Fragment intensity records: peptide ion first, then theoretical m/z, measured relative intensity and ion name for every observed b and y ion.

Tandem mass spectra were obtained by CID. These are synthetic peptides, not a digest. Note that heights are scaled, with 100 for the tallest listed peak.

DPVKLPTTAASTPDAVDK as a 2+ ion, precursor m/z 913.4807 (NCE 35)
312.155 5 b3
432.245 6 y4
440.250 8 b4
497.782 1 b10 2+
553.334 22 b5
637.317 2 y13 2+
644.325 11 y6
650.387 1 b6
693.859 2 y14 2+
745.373 5 y7
757.907 18 y15 2+
782.914 3 b16 2+
807.441 8 y16 2+
832.405 5 y8
840.428 4 b17 2+
852.483 3 b8
855.967 86 y17 2+
903.442 6 y9
923.520 2 b9
974.479 5 y10
994.557 3 b10
1075.527 3 y11
1081.589 5 b11
1176.574 2 y12
1182.636 8 b12
1273.627 100 y13
1279.689 1 b13
1386.711 23 y14
1394.716 6 b14
1514.806 4 y15
1564.822 3 b16
1679.849 2 b17

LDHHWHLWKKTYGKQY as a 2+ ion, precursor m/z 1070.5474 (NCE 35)
438.235 1 y3
495.256 3 y4
503.236 2 b4
658.320 3 y5
689.315 5 b5
741.891 1 b11 2+
759.367 5 y6
823.423 2 b12 2+
826.374 5 b6
851.934 1 b13 2+
887.462 15 y7
915.981 26 b14 2+
939.458 13 b7
956.492 100 y14 2+
980.010 15 b15 2+
1014.005 2 y15 2+
1015.557 8 y8
1125.538 7 b8
1201.636 11 y9
1253.633 8 b9
1314.720 6 y10
1381.728 6 b10
1451.779 10 y11
1637.859 7 y12
1645.839 2 b12
1702.860 1 b13
1774.918 2 y13

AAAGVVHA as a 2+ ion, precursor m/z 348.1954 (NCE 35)
143.081 30 b2
214.119 13 b3
227.114 3 y2
271.140 80 b4
277.158 18 y6 2+
303.672 97 b7 2+
312.677 11 y7 2+
326.182 16 y3
370.208 7 b5
425.251 6 y4
482.272 29 y5
553.309 100 y6
624.346 3 y7